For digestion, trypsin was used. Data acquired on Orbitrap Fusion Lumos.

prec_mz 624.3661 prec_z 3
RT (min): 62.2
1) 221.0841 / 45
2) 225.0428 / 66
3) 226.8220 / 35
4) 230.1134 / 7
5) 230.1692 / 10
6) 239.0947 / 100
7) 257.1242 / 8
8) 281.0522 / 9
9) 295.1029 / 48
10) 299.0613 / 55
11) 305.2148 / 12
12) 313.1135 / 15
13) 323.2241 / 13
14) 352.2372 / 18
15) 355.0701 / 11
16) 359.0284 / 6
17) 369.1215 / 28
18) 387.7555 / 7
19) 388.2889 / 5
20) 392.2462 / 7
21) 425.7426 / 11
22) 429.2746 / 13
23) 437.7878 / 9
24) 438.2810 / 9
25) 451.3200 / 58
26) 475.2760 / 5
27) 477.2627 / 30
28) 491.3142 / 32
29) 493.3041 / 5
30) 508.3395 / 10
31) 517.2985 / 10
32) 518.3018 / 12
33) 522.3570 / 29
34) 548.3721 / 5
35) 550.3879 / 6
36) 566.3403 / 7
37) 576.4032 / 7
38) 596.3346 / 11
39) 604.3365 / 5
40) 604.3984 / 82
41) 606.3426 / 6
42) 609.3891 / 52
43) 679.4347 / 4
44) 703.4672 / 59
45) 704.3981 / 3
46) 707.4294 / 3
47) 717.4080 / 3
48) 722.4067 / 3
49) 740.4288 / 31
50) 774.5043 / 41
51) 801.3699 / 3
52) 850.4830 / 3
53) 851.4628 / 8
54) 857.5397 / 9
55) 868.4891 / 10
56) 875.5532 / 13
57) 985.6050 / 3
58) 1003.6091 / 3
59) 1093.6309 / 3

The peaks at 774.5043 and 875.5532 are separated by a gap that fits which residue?
gap=101.0489; residue=threonine (T); residue mass=101.0477

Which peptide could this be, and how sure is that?
1) (+304.21)-SVIVATQQMSAK(+304.21), probability 99%

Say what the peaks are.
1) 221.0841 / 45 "unknown"
2) 225.0428 / 66 "unknown"
3) 226.8220 / 35 "unknown"
4) 230.1134 / 7 "TQ internal"
5) 230.1692 / 10 "unknown"
6) 239.0947 / 100 "unknown"
7) 257.1242 / 8 "QQ internal"
8) 281.0522 / 9 "unknown"
9) 295.1029 / 48 "unknown"
10) 299.0613 / 55 "unknown"
11) 305.2148 / 12 "whole tag"
12) 313.1135 / 15 "unknown"
13) 323.2241 / 13 "unknown"
14) 352.2372 / 18 "unknown"
15) 355.0701 / 11 "unknown"
16) 359.0284 / 6 "unknown"
17) 369.1215 / 28 "unknown"
18) 387.7555 / 7 "unknown"
19) 388.2889 / 5 "unknown"
20) 392.2462 / 7 "b1"
21) 425.7426 / 11 "y5-H2O^2+"
22) 429.2746 / 13 "unknown"
23) 437.7878 / 9 "unknown"
24) 438.2810 / 9 "unknown"
25) 451.3200 / 58 "y1"
26) 475.2760 / 5 "unknown"
27) 477.2627 / 30 "unknown"
28) 491.3142 / 32 "b2"
29) 493.3041 / 5 "unknown"
30) 508.3395 / 10 "unknown"
31) 517.2985 / 10 "unknown"
32) 518.3018 / 12 "unknown"
33) 522.3570 / 29 "y2"
34) 548.3721 / 5 "unknown"
35) 550.3879 / 6 "unknown"
36) 566.3403 / 7 "unknown"
37) 576.4032 / 7 "a3"
38) 596.3346 / 11 "unknown"
39) 604.3365 / 5 "unknown"
40) 604.3984 / 82 "b3"
41) 606.3426 / 6 "unknown"
42) 609.3891 / 52 "y3"
43) 679.4347 / 4 "unknown"
44) 703.4672 / 59 "b4"
45) 704.3981 / 3 "unknown"
46) 707.4294 / 3 "unknown"
47) 717.4080 / 3 "unknown"
48) 722.4067 / 3 "unknown"
49) 740.4288 / 31 "y4"
50) 774.5043 / 41 "b5"
51) 801.3699 / 3 "unknown"
52) 850.4830 / 3 "y5-H2O"
53) 851.4628 / 8 "y5-NH3"
54) 857.5397 / 9 "b6-H2O"
55) 868.4891 / 10 "y5"
56) 875.5532 / 13 "b6"
57) 985.6050 / 3 "b7-H2O"
58) 1003.6091 / 3 "b7"
59) 1093.6309 / 3 "unknown"